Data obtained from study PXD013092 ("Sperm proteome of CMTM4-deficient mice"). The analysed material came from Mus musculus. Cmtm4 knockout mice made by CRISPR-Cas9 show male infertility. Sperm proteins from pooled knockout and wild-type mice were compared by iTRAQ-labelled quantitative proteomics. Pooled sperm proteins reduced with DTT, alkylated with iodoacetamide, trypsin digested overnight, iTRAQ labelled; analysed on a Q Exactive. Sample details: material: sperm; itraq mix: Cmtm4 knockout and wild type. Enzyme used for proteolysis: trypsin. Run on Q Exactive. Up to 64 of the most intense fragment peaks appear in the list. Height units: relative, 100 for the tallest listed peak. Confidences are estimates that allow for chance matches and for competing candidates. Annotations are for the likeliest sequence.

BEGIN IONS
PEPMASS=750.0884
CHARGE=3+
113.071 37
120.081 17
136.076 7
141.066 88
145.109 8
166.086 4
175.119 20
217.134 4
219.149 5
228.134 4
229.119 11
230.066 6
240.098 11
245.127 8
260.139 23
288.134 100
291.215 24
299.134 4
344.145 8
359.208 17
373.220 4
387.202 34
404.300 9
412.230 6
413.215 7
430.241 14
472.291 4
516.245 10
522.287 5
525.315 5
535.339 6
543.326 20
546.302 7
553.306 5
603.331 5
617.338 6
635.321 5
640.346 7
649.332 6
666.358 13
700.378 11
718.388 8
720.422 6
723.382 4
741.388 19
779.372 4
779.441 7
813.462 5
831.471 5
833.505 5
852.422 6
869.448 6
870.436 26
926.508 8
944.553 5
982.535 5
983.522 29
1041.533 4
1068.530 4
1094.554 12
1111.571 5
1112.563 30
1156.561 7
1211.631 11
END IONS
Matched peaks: cleaved tag at 145.109, y(1) at 291.215, y(2) at 404.300, y(3) at 535.339, b(4) at 546.302, b(5) at 617.338, b(6)-H2O at 700.378, b(6) at 718.388, y(5) at 720.422, b(7)-H2O at 813.462, b(7) at 831.471, y(6) at 833.505, b(8) at 944.553
Proposed sequence: [+144.1021]-SLSNATIINEEVLNAMLK[+144.1021], probability 90%
Matched intensity: 13%
Cleavages seen: 10 of 17
Measured neutral mass: 2247.243 Da